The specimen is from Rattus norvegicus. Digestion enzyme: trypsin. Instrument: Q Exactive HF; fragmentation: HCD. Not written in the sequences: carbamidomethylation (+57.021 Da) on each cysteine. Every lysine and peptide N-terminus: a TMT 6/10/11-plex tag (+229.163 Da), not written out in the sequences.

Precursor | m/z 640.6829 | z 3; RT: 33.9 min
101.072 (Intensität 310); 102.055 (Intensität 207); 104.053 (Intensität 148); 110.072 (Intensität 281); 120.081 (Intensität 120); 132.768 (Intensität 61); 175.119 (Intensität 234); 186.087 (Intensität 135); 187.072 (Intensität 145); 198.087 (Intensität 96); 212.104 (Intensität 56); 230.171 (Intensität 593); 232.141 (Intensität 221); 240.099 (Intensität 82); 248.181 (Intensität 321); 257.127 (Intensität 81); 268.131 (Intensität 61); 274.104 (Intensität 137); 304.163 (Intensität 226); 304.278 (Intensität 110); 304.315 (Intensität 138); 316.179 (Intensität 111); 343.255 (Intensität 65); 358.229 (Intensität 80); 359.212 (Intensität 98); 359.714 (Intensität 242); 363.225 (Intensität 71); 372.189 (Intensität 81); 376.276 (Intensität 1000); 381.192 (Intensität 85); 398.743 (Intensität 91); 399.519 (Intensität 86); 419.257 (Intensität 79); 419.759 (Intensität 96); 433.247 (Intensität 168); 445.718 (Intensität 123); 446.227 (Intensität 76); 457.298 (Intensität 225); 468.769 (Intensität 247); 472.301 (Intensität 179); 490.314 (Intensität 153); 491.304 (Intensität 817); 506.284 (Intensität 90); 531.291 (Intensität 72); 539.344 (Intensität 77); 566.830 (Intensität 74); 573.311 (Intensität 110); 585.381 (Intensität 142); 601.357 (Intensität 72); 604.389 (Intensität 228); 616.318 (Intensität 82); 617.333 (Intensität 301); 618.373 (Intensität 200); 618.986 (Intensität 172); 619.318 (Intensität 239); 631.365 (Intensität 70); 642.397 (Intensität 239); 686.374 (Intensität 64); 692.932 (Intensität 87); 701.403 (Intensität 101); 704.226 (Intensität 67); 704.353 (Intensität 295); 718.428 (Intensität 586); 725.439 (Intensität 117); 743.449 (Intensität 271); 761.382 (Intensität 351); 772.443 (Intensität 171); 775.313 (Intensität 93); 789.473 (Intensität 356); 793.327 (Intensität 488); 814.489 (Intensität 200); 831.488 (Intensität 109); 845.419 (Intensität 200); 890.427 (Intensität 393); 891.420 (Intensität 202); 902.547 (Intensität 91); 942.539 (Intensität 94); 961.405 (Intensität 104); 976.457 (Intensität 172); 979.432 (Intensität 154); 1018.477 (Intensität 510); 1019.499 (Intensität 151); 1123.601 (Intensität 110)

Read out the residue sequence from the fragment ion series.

Precursor m/z 640.6829 at 3+ works out to 1919.027 Da neutral mass.

In the y series, reading runs from the C-terminus and begins at water plus a proton (19.018):
y1 376.276: +357.258 = K(+229.16)
y2 491.304: +115.028 = D
y3 604.389: +113.085 = L/I
y4 718.428: +114.039 = N
y5 789.473: +71.045 = A
y6 902.547: +113.074 = L/I
Step from the last y ion to MH+: 1017.49 = an unassigned stretch

Reading the b ions from the N-terminus, with a proton (1.007) as the start:
b1 358.229: +357.222 = Q with the terminal +229.16
b2 457.298: +99.069 = V
b3 617.333: +160.035 = C(+57.02)
b4 704.353: +87.020 = S
b5 761.382: +57.029 = G
b6 890.427: +129.045 = E
b7 1018.477: +128.050 = Q

The matched peptide is QVCSGEQLANLDK, calculated mass 1919.019 Da. These steps cannot tell L from I.

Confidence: 99%
Matched peaks:
* 101.072 = immonium Q
* 102.055 = immonium E
* 230.171 = intact tag
* 274.104 = int(SGE)
* 358.229 = b1
* 359.714 = y4^2
* 376.276 = y1
* 457.298 = b2
* 491.304 = y2
* 604.389 = y3
* 617.333 = b3
* 701.403 = y4-NH3
* 704.353 = b4
* 718.428 = y4
* 761.382 = b5
* 772.443 = y5-NH3
* 789.473 = y5
* 890.427 = b6
* 902.547 = y6
* 1018.477 = b7